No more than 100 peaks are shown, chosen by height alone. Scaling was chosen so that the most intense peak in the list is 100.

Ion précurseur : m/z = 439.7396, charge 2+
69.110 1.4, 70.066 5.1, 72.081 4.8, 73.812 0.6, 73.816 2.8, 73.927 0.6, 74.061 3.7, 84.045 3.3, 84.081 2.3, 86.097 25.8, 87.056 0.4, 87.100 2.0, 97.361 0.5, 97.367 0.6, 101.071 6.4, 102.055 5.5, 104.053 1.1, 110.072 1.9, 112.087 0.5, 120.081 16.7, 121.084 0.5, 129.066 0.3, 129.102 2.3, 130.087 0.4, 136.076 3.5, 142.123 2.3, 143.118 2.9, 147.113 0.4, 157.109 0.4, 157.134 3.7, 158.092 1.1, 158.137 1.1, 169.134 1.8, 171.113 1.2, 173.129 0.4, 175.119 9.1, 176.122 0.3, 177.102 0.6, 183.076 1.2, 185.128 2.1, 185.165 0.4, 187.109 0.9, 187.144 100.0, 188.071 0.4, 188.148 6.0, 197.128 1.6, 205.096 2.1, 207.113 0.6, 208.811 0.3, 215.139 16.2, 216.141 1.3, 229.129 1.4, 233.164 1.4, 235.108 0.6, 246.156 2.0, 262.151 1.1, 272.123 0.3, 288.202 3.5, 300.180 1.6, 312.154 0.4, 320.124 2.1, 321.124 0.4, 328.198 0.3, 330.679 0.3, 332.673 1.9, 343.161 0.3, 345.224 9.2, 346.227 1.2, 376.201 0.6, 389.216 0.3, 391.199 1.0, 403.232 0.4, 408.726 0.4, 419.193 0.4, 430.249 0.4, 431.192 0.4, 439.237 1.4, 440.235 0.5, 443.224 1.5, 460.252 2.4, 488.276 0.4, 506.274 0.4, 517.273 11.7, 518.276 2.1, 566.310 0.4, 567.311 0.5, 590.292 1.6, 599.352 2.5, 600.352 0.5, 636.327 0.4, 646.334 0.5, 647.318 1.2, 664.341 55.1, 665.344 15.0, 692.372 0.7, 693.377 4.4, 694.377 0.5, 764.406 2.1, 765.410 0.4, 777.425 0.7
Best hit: TIFGDVAR [99%]
Mods: none | Formula: C39H63N11O12 | Calculated mass: 877.4658 Da | Share of listed intensity explained: 79% | Cleavages seen: 7 of 7 | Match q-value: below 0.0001 | Protein: 5-dehydro-2-deoxygluconokinase (Pden_1676, A1B2M9) | Protein's organism: Paracoccus denitrificans
Peak assignments:
m/z 72.08: immonium V
m/z 74.06: a1
m/z 86.10: immonium L/I
m/z 87.10: immonium L/I isotope
m/z 112.09: immonium R-NH3
m/z 120.08: immonium F
m/z 121.08: immonium F isotope
m/z 143.12: int VA-CO
m/z 157.11: y1-H2O
m/z 158.09: y1-NH3
m/z 171.11: int VA
m/z 175.12: y1
m/z 176.12: y1 isotope
m/z 177.10: int FG-CO
m/z 187.14: a2
m/z 188.15: a2 isotope
m/z 197.13: b2-H2O
m/z 205.10: int FG
m/z 215.14: b2
m/z 216.14: b2 isotope
m/z 229.13: y2-NH3
m/z 246.16: y2
m/z 272.12: int GDV
m/z 320.12: int FGD
m/z 321.12: int FGD isotope
m/z 328.20: y3-NH3
m/z 332.67: y6 2+
m/z 343.16: int GDVA
m/z 345.22: y3
m/z 346.23: y3 isotope
m/z 389.22: y7 2+
m/z 419.19: int FGDV
m/z 443.22: y4-NH3
m/z 460.25: y4
m/z 517.27: y5
m/z 518.28: y5 isotope
m/z 646.33: y6-H2O
m/z 647.32: y6-NH3
m/z 664.34: y6
m/z 665.34: y6 isotope
m/z 777.43: y7

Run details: The sample under study is from Paracoccus denitrificans SD1. Sample conditions: material: cells. Protein cleavage by trypsin. Acquisition details: instrument Orbitrap Exploris 480, fragmentation HCD.